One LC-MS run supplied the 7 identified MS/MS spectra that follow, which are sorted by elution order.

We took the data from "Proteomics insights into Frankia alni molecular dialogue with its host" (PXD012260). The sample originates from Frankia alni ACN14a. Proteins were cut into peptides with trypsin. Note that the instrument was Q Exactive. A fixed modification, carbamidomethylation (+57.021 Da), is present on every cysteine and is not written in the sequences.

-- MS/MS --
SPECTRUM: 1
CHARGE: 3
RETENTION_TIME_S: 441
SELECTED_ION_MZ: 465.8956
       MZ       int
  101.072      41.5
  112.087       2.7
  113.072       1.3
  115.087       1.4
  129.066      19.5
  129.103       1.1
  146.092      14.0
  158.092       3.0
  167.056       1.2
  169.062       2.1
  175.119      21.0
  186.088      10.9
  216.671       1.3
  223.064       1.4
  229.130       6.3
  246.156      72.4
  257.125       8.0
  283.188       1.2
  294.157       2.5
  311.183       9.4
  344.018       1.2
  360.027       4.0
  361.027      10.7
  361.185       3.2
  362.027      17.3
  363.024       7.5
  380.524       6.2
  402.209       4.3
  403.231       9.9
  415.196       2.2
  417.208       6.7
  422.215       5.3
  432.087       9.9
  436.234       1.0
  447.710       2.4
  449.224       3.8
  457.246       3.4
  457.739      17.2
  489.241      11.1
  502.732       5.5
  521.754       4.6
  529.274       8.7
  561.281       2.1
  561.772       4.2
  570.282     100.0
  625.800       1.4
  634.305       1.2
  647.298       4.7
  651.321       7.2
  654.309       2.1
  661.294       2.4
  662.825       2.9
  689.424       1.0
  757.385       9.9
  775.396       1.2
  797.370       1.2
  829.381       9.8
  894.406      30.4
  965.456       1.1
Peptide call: AGQPGRPAGDGADAR - 99%
Theoretical neutral mass: 1394.6651 Da | Explained intensity: 63% | Taxon: Frankia alni
Fragment annotation: a2+ 101.07 | R-NH3 immonium 112.09 | b2+ 129.07 | y1-NH3+ 158.09 | y1+ 175.12 | internal-GQ 186.09 | a3+ 229.13 | y2+ 246.16 | b3+ 257.13 | internal-PGR 311.18 | y3+ 361.19 | y12+++ 380.52 | y9++ 415.20 | y5+ 489.24 | y11++ 521.75 | y12-H2O++ 561.28 | y12-NH3++ 561.77 | y12++ 570.28 | y13-NH3++ 625.80 | y13++ 634.31 | y14-NH3++ 654.31 | y7+ 661.29 | y14++ 662.83 | b9-NH3+ 775.40 | y9+ 829.38

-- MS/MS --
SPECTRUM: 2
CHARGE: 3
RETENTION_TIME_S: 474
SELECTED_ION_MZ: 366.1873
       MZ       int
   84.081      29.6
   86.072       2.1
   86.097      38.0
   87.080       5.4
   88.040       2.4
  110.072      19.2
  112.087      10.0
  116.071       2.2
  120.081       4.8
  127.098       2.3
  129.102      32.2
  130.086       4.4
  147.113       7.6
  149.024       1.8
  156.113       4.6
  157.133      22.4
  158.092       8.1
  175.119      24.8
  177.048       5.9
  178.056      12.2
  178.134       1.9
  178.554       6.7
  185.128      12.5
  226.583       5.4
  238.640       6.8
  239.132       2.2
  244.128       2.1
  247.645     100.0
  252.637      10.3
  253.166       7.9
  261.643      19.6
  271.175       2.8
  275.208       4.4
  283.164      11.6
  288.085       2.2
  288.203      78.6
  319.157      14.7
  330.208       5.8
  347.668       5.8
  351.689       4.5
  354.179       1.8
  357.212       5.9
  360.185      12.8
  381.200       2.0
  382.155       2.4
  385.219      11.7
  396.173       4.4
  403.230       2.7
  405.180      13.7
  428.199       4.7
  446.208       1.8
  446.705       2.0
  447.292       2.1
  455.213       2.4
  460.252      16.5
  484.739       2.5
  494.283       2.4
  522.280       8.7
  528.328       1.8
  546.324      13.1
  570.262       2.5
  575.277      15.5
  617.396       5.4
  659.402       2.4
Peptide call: LRDHDGDLR - 99%
Theoretical neutral mass: 1095.5421 Da | Explained intensity: 48% | Taxon: Frankia alni
Fragment annotation: L/I immonium 86.10 | D immonium 88.04 | H immonium 110.07 | R-NH3 immonium 112.09 | y1-NH3+ 158.09 | y1+ 175.12 | b4-H2O++ 252.64 | b2-NH3+ 253.17 | b4++ 261.64 | y2-NH3+ 271.18 | internal-DGD 288.09 | y2+ 288.20 | b5++ 319.16 | b6++ 347.67 | prec-H2O+++ 360.19 | b3+ 385.22 | b7-H2O++ 396.17 | y3+ 403.23 | b7++ 405.18 | y4+ 460.25 | a4+ 494.28 | b4+ 522.28 | y5+ 575.28

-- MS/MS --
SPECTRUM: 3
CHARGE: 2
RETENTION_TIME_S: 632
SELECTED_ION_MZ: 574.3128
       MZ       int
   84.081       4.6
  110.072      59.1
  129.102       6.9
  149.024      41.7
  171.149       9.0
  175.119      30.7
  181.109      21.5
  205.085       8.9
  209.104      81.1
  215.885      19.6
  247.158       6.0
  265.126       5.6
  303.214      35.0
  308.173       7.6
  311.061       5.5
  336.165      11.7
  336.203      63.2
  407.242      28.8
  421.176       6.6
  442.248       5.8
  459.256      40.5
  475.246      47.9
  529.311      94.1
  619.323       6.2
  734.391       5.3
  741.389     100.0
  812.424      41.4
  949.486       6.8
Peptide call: VVHAPDPEKR - 99%
Theoretical neutral mass: 1146.6146 Da | Explained intensity: 80% | Taxon: Frankia alni
Fragment annotation: K-NH3 immonium 84.08 | H immonium 110.07 | a2+ 171.15 | y1+ 175.12 | internal-HA-CO 181.11 | internal-HA 209.10 | y2+ 303.21 | internal-VHA 308.17 | b3+ 336.20 | b4+ 407.24 | y8++ 475.25 | y4+ 529.31 | b6+ 619.32 | y6+ 741.39 | y7+ 812.42 | y8+ 949.49

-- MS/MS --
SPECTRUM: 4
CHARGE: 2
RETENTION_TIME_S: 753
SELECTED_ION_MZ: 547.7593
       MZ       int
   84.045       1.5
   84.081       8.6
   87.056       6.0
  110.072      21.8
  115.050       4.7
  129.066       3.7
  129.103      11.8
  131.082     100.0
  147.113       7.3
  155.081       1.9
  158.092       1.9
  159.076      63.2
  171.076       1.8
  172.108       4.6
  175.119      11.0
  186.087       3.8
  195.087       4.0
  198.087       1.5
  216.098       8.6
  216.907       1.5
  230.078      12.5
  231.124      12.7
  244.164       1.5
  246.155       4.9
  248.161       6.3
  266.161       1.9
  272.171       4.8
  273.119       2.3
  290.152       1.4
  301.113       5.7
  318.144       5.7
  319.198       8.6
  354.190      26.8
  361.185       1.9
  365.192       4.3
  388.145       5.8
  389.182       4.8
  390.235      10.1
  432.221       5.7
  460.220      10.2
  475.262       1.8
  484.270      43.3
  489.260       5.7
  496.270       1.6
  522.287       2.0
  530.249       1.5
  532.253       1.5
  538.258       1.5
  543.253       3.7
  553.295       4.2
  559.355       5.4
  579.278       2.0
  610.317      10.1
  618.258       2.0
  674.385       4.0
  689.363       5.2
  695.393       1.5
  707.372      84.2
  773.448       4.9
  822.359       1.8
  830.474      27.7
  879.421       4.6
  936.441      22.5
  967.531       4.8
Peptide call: SAGGDPGYAATK - 99%
Theoretical neutral mass: 1093.5040 Da | Explained intensity: 69% | Taxon: Frankia alni
Fragment annotation: K-NH3 immonium 84.08 | internal-GG-CO 87.06 | internal-GG 115.05 | internal-AG 129.07 | y1-H2O+ 129.10 | a2+ 131.08 | y1+ 147.11 | internal-PG 155.08 | b2+ 159.08 | internal-AGG 186.09 | b3-H2O+ 198.09 | b3+ 216.10 | internal-GGD 230.08 | y2+ 248.16 | b4+ 273.12 | internal-AGGD 301.11 | internal-PGY 318.14 | y3+ 319.20 | y7++ 354.19 | b5+ 388.15 | internal-PGYA 389.18 | y4+ 390.24 | internal-PGYAA 460.22 | y5+ 553.30 | y6+ 610.32 | y7-H2O+ 689.36 | y7+ 707.37 | y9+ 879.42 | y10+ 936.44
Apparently also in the isolation window: KHGVDTAIVR, 2+, precursor 548.32. Ions: y1+ 175.12 | b2+ 266.16 | y5+ 559.36 | y6+ 674.39 | y7+ 773.45 | y8+ 830.47 | y9+ 967.53

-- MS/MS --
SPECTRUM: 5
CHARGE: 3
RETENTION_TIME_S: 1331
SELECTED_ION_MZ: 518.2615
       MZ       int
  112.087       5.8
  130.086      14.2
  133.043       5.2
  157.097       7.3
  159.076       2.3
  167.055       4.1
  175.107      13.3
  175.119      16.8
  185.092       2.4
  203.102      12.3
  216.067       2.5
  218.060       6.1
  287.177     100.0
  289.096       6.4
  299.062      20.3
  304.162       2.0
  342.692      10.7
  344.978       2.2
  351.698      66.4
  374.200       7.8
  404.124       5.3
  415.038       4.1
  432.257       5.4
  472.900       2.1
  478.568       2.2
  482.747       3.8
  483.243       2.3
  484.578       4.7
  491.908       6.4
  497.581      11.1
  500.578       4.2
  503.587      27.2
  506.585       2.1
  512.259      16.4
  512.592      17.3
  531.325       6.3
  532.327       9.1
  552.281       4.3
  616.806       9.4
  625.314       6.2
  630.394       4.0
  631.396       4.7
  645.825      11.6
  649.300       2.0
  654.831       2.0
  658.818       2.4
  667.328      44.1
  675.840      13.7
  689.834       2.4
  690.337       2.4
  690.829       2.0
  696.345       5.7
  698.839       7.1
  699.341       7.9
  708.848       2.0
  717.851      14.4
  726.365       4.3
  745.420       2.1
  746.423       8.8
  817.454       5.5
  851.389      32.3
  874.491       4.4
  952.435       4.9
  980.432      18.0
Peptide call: TTTERFDELRER - 99%
Theoretical neutral mass: 1551.7641 Da | Explained intensity: 63% | Taxon: Frankia alni
Fragment annotation: R-NH3 immonium 112.09 | a2+ 175.11 | y1+ 175.12 | b2-H2O+ 185.09 | b2+ 203.10 | y4++ 287.18 | y2+ 304.16 | y5-H2O++ 342.69 | y5++ 351.70 | y7++ 482.75 | y11+++ 484.58 | prec-H2O+++ 512.26 | prec-H2O+++ M+1 512.59 | y8-NH3++ 552.28 | b10++ 625.31 | y10-NH3++ 667.33 | y10++ 675.84 | b11++ 689.83 | b11++ M+1 690.34 | y11-NH3++ 717.85 | y11++ 726.37 | b7+ 851.39 | a8+ 952.44 | b8+ 980.43
Apparently also in the isolation window: CGADVVVASR, 2+, precursor 517.26. Ions: b2+ 218.06 | b3+ 289.10 | b4+ 404.12 | y4+ 432.26 | y5+ 531.33 | y6+ 630.39 | y7+ 745.42

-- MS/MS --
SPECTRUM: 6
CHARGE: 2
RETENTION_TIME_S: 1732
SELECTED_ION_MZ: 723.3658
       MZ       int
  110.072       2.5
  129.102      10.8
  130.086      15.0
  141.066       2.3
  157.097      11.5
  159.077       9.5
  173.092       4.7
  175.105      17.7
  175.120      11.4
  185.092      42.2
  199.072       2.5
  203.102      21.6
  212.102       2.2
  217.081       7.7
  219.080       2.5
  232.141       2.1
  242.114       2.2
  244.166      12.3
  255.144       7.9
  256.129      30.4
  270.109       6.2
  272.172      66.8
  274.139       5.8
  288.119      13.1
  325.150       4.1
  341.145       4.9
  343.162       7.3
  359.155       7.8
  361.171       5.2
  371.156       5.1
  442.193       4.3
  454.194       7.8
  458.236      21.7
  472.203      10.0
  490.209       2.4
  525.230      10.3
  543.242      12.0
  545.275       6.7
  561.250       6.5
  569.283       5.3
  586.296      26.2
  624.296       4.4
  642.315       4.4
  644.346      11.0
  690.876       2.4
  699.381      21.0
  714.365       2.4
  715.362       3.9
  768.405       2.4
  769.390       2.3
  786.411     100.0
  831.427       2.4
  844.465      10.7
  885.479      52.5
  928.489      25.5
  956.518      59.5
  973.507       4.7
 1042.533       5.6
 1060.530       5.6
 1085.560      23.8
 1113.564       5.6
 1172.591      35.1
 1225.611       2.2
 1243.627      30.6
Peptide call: TTASEAVSLQGEPR - 99%
Theoretical neutral mass: 1444.7158 Da | Explained intensity: 78% | Taxon: Frankia alni
Fragment annotation: internal-AS-H2O 141.07 | internal-AS 159.08 | internal-TA 173.09 | a2+ 175.11 | y1+ 175.12 | b2-H2O+ 185.09 | internal-SE-H2O 199.07 | b2+ 203.10 | internal-SE 217.08 | y2-NH3+ 255.14 | b3-H2O+ 256.13 | internal-ASE-H2O 270.11 | y2+ 272.17 | b3+ 274.14 | internal-ASE 288.12 | b4-H2O+ 343.16 | internal-ASEA 359.16 | b4+ 361.17 | y4+ 458.24 | b5-H2O+ 472.20 | b5+ 490.21 | b6-H2O+ 543.24 | b6+ 561.25 | y5+ 586.30 | b7-H2O+ 642.32 | y6+ 699.38 | prec-H2O++ 714.37 | y7-H2O+ 768.41 | y7-NH3+ 769.39 | y7+ 786.41 | y8+ 885.48 | y9+ 956.52 | y10+ 1085.56 | y11+ 1172.59 | y12-H2O+ 1225.61 | y12+ 1243.63

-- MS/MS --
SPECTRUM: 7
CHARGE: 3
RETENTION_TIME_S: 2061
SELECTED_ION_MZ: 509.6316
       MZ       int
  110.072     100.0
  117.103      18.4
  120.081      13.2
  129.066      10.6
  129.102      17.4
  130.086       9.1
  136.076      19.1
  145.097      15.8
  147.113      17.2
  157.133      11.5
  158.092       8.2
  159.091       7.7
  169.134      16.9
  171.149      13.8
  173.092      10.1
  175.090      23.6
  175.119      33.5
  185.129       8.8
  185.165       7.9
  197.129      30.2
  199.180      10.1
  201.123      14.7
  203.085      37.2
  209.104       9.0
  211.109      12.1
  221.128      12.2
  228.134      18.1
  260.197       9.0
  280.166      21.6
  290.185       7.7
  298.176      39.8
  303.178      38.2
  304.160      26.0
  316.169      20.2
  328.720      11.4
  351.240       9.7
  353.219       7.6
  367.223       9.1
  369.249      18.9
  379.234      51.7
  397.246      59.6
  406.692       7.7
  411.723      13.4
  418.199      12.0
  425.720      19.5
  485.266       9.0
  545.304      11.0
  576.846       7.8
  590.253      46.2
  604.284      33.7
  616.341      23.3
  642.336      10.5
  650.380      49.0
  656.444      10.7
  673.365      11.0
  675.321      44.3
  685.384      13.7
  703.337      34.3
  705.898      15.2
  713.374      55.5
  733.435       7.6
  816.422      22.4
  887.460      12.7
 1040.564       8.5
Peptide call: VQFGRPIGVNQAIK - 90%
Theoretical neutral mass: 1525.8729 Da | Explained intensity: 14% | Taxon: Frankia alni
Fragment annotation: F immonium 120.08 | y1-H2O+ 129.10 | y1-NH3+ 130.09 | y1+ 147.11 | b2-NH3+ 211.11 | b2+ 228.13 | y2+ 260.20 | y11++ 576.85 | y12++ 650.38 | b6+ 685.38 | y13-NH3++ 705.90
Apparently also in the isolation window: WRDALAHAWDAGR, 3+, precursor 508.92. Ions: y1+ 175.12 | y3+ 303.18 | y5+ 604.28 | b5+ 642.34 | y6+ 675.32 | b6+ 713.37